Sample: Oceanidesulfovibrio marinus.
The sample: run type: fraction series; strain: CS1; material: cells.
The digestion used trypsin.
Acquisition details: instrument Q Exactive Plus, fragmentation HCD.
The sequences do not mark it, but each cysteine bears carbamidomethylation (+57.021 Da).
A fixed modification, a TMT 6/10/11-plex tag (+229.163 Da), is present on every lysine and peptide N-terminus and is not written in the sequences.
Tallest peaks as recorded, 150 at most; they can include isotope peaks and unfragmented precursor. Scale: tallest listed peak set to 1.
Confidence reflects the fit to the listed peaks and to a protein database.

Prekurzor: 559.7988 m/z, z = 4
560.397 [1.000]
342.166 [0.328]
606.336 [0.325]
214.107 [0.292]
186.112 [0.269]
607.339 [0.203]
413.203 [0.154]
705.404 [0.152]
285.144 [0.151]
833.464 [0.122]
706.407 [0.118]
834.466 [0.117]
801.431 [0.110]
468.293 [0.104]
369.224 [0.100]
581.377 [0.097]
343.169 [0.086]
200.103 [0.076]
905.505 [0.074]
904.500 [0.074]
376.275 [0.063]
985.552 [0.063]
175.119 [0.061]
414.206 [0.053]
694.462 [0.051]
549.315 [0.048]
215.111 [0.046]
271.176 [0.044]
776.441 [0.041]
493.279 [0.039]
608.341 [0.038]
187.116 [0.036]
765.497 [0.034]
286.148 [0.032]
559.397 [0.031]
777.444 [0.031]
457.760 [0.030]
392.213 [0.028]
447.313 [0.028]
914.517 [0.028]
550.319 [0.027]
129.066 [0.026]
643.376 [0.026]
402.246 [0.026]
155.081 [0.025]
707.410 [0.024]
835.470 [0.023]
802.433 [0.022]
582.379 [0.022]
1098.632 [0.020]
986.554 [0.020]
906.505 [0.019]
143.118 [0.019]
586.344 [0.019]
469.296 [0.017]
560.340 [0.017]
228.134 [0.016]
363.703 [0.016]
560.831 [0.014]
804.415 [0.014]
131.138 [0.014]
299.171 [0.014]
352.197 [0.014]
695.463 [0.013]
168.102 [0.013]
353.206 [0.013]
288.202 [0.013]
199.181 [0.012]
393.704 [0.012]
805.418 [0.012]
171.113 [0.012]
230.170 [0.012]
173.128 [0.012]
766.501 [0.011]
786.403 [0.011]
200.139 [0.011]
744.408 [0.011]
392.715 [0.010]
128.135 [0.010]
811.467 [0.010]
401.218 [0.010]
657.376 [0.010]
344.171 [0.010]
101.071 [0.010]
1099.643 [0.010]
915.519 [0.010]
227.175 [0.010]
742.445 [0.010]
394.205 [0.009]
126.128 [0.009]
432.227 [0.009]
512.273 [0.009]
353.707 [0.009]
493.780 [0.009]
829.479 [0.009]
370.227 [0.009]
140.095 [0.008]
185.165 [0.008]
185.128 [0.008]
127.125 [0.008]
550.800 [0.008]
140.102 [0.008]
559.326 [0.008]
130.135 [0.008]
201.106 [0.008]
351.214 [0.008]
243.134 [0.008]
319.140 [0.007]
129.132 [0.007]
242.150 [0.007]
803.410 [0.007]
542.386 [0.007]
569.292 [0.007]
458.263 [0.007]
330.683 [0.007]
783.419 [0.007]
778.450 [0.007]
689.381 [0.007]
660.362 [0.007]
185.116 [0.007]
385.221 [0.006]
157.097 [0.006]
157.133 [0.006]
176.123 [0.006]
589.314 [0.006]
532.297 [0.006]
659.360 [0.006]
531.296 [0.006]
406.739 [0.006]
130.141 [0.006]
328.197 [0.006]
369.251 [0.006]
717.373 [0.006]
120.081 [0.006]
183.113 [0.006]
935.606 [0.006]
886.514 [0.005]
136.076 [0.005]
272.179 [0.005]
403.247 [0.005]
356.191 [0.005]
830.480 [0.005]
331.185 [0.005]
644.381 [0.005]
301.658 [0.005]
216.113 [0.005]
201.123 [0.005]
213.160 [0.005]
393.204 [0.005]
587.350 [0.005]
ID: GWLGVSIQNLDDDM[Oxidation]AK, 90%
Formula: C92[13C]8H160N22[15N]2O31S
Calculated mass: 2235.1611 Da
Precursor error: +2.2 ppm
Intensity explained: 4%
Backbone bonds with an ion: 5 of 15
Taxon: Oceanidesulfovibrio marinus
Residues whose order the peaks leave open: G1-G4, I7-M14
Peak identities: 101.071 (immonium Q) | 126.128 (reporter) | 127.125 (reporter) | 128.135 (reporter) | 129.132 (reporter) | 130.135 (reporter) | 130.141 (reporter) | 131.138 (reporter) | 230.170 (whole tag) | 376.275 (y1) | 447.313 (y2) | 643.376 (b4) | 644.381 (b4 isotope) | 742.445 (b5) | 811.467 (b6-H2O) | 829.479 (b6) | 830.480 (b6 isotope)
Another precursor seems to contribute: LNEASGLALIVPPR [z=3] - 175.119 (y1) | 369.224 (y3) | 468.293 (y4) | 581.377 (y5) | 586.344 (b3) | 657.376 (b4) | 694.462 (y6) | 744.408 (b5) | 765.497 (y7) | 801.431 (b6) | 914.517 (b7) | 935.606 (y9) | 985.552 (b8) | 1098.632 (b9)